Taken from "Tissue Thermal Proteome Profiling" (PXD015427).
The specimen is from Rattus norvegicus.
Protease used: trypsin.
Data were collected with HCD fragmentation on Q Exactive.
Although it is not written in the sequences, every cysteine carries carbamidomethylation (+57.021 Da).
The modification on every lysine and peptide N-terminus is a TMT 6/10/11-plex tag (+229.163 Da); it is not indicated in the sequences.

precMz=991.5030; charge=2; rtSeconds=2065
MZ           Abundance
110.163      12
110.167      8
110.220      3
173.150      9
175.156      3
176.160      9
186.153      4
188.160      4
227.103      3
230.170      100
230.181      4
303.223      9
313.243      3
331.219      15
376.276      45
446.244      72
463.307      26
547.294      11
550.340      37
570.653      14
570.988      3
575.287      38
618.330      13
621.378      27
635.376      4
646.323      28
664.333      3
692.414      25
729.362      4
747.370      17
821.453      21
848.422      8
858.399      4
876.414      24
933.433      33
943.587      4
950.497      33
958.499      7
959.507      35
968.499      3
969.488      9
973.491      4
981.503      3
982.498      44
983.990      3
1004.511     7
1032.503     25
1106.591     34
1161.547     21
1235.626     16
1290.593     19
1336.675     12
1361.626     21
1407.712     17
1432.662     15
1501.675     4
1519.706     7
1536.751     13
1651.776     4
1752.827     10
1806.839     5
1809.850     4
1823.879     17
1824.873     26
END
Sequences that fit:
* TDEATEGVEEAASSK	99%
PTMs: only the fixed ones
Formula: C76[13C]8H138N18[15N]2O34
Theoretical neutral mass: 1980.9893 Da
Explained intensity: 79%
Bonds covered: 14 of 14
Neutral mass: 1980.991 Da
Peak assignments:
- whole tag, 230.170
- a1, 303.223
- b1, 331.219
- y1, 376.276
- b2, 446.244
- y2, 463.307
- a3, 547.294
- y3, 550.340
- b3, 575.287
- a4, 618.330
- y4, 621.378
- b4, 646.323
- y5, 692.414
- b5-18, 729.362
- b5, 747.370
- y6, 821.453
- a6, 848.422
- b6-18, 858.399
- b6, 876.414
- b7, 933.433
- y7, 950.497
- precursor-18(2+), 982.498
- a8, 1004.511
- b8, 1032.503
- y9, 1106.591
- b9, 1161.547
- y10, 1235.626
- b10, 1290.593
- y11, 1336.675
- b11, 1361.626
- y12, 1407.712
- b12, 1432.662
- b13-18, 1501.675
- b13, 1519.706
- y13, 1536.751
- y14, 1651.776